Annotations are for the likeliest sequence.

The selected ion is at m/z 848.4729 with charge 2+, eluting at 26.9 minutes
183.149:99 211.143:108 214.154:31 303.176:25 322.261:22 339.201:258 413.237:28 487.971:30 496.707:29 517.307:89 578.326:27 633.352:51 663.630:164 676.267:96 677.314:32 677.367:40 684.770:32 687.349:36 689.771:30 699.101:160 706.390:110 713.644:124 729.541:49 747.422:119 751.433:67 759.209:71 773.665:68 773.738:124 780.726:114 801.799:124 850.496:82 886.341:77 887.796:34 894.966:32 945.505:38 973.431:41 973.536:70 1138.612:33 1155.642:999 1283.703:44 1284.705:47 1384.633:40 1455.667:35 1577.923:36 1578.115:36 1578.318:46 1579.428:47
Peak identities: 303.18 y2, 339.20 internal-PLQ, 413.24 b4, 517.31 y4, 578.33 y10++, 633.35 y11-H2O++, 747.42 y13++, 751.43 b7, 945.51 y8, 1138.61 y10-NH3, 1155.64 y10, 1283.70 y11, 1284.71 y11 M+1
First choice: TTPLQPLSNNITIQR
Assignment confidence: probable
Close rivals: none close
PTMs: none
Formula: C73H126N22O24
Theoretical neutral mass: 1694.9315 Da
Error: -0.2 ppm
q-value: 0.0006
Measured neutral mass: 1694.931 Da
Order taken from the database: P3-L4, P6-L7, S8-I11, T12-I13, Q14-R15

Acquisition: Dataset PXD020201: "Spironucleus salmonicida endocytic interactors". The sample was prepared from Spironucleus salmonicida. Sample conditions: extract: native anti-HA co-immunoprecipitation eluate. Cleaved with trypsin. The instrument was Orbitrap Fusion Lumos.